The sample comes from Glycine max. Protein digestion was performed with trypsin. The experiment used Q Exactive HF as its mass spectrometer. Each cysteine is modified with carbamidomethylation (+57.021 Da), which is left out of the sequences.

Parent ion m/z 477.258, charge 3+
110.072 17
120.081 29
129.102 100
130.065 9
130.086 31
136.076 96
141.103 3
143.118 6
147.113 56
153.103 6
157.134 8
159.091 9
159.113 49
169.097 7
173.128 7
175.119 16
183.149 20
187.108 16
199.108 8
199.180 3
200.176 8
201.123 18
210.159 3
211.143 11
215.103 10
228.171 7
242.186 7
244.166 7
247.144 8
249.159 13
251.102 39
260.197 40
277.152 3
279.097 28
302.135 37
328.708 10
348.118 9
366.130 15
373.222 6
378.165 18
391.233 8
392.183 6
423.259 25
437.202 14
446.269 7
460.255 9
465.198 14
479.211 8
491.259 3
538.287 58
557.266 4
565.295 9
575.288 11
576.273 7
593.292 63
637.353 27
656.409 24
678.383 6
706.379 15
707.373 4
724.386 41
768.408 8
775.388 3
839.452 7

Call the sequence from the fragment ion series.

With a charge of 3+, the precursor at m/z 477.258 amounts to 1428.752 Da as a neutral molecule.

With water plus a proton (19.018) as the starting point, the y ladder from the C-terminus reads:
y1 147.113: +128.095 = K
y2 260.197: +113.084 = L/I
y3 423.259: +163.062 = Y
y4 538.287: +115.028 = D
y5 637.353: +99.066 = V
y6 724.386: +87.033 = S
Intact peptide (MH+) less the final y ion: 705.37 = a gap that this step does not resolve

b-ion series, N-terminus onward, starting at 1.007 (a proton):
b2 228.171: +227.164 = a gap, perhaps K + V
b3 391.233: +163.062 = Y
b5 593.292: +202.059 = a gap, perhaps A + M, or D + S
b6 706.379: +113.087 = L/I

The steps fix <gap 227.164>Y<gap 202.059>LSVDYLK, where a mass stands for residues that they leave open. L = Leu or Ile.

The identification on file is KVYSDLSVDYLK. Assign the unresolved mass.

KV accounts for the 227.164 gap (calc. 227.163).
SD accounts for the 202.059 gap (calc. 202.059).
Peptide mass: 1428.750 Da (calculated).

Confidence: very high, 99%
Assigned peaks: 129.102 -> y1-H2O, 130.086 -> y1-NH3, 136.076 -> imm Y, 147.113 -> y1, 159.113 -> internal-SV-CO, 169.097 -> internal-SV-H2O, 173.128 -> internal-LS-CO, 187.108 -> internal-SV, 200.176 -> a2, 201.123 -> internal-LS, 210.159 -> b2-H2O, 211.143 -> b2-NH3, 215.103 -> internal-VD, 228.171 -> b2, 242.186 -> y2-H2O, 249.159 -> internal-YL-CO, 251.102 -> internal-YS, 260.197 -> y2, 277.152 -> internal-YL, 279.097 -> internal-DY, 302.135 -> internal-SVD, 348.118 -> internal-YSD-H2O, 366.130 -> internal-YSD, 373.222 -> b3-H2O, 378.165 -> internal-VDY, 391.233 -> b3, 392.183 -> internal-DYL, 423.259 -> y3, 460.255 -> b4-H2O, 465.198 -> internal-VYSD, 479.211 -> internal-YSDL, 538.287 -> y4, 565.295 -> a5, 593.292 -> b5, 637.353 -> y5, 678.383 -> a6, 706.379 -> b6, 724.386 -> y6